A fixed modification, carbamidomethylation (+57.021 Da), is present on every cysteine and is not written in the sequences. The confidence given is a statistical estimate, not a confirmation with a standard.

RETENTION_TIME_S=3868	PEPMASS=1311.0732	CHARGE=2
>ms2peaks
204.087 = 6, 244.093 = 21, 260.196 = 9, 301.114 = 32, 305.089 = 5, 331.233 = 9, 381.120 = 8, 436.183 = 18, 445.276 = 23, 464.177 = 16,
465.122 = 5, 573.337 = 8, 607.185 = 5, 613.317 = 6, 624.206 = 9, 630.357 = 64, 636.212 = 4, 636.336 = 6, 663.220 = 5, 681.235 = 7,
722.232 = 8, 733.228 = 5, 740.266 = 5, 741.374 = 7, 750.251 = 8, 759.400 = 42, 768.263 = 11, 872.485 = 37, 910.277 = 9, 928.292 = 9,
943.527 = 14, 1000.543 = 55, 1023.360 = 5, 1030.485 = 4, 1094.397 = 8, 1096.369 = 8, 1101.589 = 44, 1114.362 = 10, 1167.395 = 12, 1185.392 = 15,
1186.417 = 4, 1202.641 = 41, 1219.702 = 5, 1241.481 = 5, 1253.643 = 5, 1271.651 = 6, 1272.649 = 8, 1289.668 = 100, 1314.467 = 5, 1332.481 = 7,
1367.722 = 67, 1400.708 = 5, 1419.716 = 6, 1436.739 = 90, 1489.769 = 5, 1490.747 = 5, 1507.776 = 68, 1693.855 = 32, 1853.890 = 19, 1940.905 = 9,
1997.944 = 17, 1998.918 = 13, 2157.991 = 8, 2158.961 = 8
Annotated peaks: 260.196 is y2+ +IK; 331.233 is y3+ +A; 445.276 is y4+ +N; 573.337 is y5+ +Q; 630.357 is y6+ +G; 759.400 is y7+ +E; 872.485 is y8+ +L; 943.527 is y9+ +A; 1000.543 is y10+ +G; 1101.589 is y11+ +T; 1202.641 is y12+ +T; 1289.668 is y13+ +S; 1436.739 is y14+ +F; 1507.776 is y15+ +A; 1693.855 is y16+ +W; 1853.890 is y17+ +C; 1940.905 is y18+ +S; 1997.944 is y19+ +G; 2157.991 is y20+ +C; 244.093 is b2+ +DQ; 301.114 is b3+ +G; 464.177 is b4+ +Y; 624.206 is b5+ +C; 681.235 is b6+ +G; 768.263 is b7+ +S; 928.292 is b8+ +C; 1114.362 is b9+ +W; 1332.481 is b11+ +AF; 1271.651 is y13-H2O+; 1272.649 is y13-NH3+; 636.336 is y13-H2O++; 1419.716 is y14-NH3+; 1489.769 is y15-H2O+; 1490.747 is y15-NH3+; 607.185 is b5-NH3+; 663.220 is b6-H2O+; 750.251 is b7-H2O+; 910.277 is b8-H2O+; 1096.369 is b9-H2O+; 1167.395 is b10-H2O+; 1314.467 is b11-H2O+; 436.183 is a4+; 740.266 is a7+; 305.089 is int. CGS; 381.120 is int. GYC; 465.122 is int. CGSC
Proposed peptides: {"DQGYCGSCWAFSTTGALEGQNAIK": "confident, 99%"}
Molecular formula: C111H165N31O39S2; Calculated monoisotopic mass: 2620.1322 Da; Intensity explained: 84%; Bonds covered: 21 of 23; Taxon: Psylliodes chrysocephalus; Neutral mass: 2620.132 Da

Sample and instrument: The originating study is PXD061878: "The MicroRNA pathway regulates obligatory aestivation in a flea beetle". Taxonomy: Psylliodes chrysocephalus. The sample: material: whole body, adult females (pool of 4). The protein sample was treated with trypsin for digestion. The peptide ions were fragmented by HCD; the mass spectrometer was Q Exactive.